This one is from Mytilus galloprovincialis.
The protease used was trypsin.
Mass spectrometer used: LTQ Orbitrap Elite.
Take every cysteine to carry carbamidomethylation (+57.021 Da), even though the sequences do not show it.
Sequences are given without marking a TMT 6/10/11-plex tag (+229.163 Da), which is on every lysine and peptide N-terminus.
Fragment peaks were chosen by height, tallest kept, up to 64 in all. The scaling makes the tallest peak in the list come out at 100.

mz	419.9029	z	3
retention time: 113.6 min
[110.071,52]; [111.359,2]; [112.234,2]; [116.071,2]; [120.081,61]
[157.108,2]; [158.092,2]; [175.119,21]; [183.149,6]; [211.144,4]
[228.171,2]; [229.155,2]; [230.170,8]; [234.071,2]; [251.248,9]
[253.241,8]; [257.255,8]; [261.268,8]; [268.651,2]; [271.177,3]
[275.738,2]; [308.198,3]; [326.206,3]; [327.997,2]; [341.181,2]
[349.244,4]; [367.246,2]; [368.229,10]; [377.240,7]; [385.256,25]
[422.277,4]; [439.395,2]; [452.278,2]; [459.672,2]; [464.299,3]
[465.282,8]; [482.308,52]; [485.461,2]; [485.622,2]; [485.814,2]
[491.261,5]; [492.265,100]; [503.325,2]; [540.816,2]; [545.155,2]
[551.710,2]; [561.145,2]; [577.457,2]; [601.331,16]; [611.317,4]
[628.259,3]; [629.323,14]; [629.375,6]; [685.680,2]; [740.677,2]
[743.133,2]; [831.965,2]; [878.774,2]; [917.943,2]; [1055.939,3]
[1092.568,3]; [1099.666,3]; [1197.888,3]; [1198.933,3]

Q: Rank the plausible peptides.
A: FDHFPPLR [99%]

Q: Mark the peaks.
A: b2 492.265, imm F 120.081, imm H 110.071, y4 482.308, y3 385.256, y1 175.119, a3 601.331, b3 629.323, y3-NH3 368.229, y4-NH3 465.282, cleaved tag 230.170, b1 377.240, y5 629.375, PL-CO internal 183.149, PL internal 211.144, b3-H2O 611.317, a1 349.244, y4-H2O 464.299, PPL internal 308.198, y2-NH3 271.177, y3-H2O 367.246, y1-NH3 158.092, y1-H2O 157.108

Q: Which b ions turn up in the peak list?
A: b1, b2 and b3.

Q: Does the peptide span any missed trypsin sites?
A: It has none.